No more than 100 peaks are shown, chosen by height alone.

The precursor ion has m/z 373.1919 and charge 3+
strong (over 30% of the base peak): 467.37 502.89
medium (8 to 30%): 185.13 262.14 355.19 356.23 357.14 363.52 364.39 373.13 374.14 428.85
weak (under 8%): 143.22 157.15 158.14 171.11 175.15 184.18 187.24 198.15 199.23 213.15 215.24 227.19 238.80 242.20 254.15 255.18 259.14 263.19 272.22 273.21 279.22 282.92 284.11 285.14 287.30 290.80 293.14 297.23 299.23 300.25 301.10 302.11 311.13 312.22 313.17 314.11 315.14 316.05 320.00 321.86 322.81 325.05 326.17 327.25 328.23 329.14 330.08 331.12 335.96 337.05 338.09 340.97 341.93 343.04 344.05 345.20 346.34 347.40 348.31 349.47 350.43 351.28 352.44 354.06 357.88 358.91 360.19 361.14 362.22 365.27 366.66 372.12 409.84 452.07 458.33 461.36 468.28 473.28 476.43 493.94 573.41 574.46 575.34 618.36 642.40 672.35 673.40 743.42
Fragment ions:
* 175.15 = y1
* 185.13 = b2
* 262.14 = y2
* 300.25 = b3
* 428.85 = b8++
* 467.37 = y8++
* 502.89 = y9++
Top hit: LADREGVDSR - 98%
Theoretical neutral mass: 1116.5523 Da | Mass error: +1.4 ppm | Intensity explained: 38% | Cleavages seen: 5 of 9 | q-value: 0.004 | Measured neutral mass: 1116.554 Da

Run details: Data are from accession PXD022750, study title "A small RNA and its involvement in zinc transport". The origin of the sample is Haloferax volcanii. Conditions of this sample: strain: H66; genotype: wild type; material: cells; extract: cytosolic fraction; medium: Hv-Ca medium with uracil; time: exponential phase (OD650 0.6-0.74). Enzymatic digestion was performed using trypsin. Spectra were recorded on LTQ Orbitrap Velos using CID fragmentation. Expect fragment mass errors of up to 0.5 m/z.